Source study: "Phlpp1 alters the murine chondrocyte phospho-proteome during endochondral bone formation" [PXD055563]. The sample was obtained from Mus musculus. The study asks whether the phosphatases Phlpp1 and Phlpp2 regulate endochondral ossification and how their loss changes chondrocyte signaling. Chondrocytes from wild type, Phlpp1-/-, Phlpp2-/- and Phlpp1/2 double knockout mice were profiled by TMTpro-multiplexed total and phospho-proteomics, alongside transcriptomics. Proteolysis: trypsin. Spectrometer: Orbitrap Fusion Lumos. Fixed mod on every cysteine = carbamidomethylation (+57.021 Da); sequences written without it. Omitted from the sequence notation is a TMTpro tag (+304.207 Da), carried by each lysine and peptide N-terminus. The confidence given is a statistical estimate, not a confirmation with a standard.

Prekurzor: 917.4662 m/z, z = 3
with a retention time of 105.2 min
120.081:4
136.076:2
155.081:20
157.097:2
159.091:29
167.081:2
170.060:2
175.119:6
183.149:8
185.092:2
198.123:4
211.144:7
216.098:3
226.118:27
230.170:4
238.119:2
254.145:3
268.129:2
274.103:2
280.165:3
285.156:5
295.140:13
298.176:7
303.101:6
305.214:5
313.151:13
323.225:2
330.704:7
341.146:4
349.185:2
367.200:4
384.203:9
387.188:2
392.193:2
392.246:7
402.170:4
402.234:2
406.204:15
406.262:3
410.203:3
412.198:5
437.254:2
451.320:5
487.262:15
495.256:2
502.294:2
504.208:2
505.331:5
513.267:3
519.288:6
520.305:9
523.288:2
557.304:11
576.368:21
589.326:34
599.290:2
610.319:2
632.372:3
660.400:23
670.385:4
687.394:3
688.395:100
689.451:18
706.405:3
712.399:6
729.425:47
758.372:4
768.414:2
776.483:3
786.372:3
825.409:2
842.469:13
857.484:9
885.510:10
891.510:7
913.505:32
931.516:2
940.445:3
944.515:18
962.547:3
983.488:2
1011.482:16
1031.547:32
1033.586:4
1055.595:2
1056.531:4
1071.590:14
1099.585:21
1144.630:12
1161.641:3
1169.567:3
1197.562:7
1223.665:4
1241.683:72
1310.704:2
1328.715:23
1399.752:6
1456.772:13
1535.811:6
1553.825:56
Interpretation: SQS(+79.97)VPGAWPGASPLSSQPLLGSSR [confident]
Mods: phosphorylation on S3
Elemental formula: C111[13C]7H190N31[15N]2O40P
Calculated monoisotopic mass: 2749.3761 Da
Precursor error: +0.2 ppm
Backbone bonds with an ion: 20 of 23
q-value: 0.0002
Source protein: Tensin-1 (Tns1, E9Q0S6)
Residues: 897-920
Protein's organism: Mus musculus
Stretches of unproven order: S3-V4, P5-G6
Peak annotations:
y(1) 175.12
y(3) 349.19
y(4) 406.20
y(5) 519.29
y(6) 632.37
y(7) 729.43
y(8) 857.48
y(9) 944.52
y(10) 1031.55
y(11) 1144.63
y(12) 1241.68
y(13) 1328.72
y(14) 1399.75
y(15) 1456.77
y(16) 1553.83
b(1) 392.25
b(2) 520.31
b(4) 786.37
b(6) 940.45
b(7) 1011.48
b(8) 1197.56
y(7)-17 712.40
y(12)-18 1223.67
y(13)-18 1310.70
y(16)-18 1535.81
y(16)-18^2+ 768.41
b(2)-18 502.29
b(3)-98 589.33
b(4)-98 688.40
b(6)-98 842.47
b(7)-98 913.51
b(8)-98 1099.59
a(4) 758.37
a(7) 983.49
a(8) 1169.57
int PG 155.08
int SP-28 157.10
int SP-18 167.08
int PL-28 183.15
int SP 185.09
int QP-28 198.12
int PL 211.14
int SQ 216.10
int QP 226.12
int SPL-18 280.17
int SQP-18 295.14
int SPL 298.18
int SQP 313.15
int PGASP 410.20
int PGAW 412.20
int PLSSQ 513.27
int PGASPL 523.29
int PLSSQP 610.32
immonium W 159.09
tag ion 305.21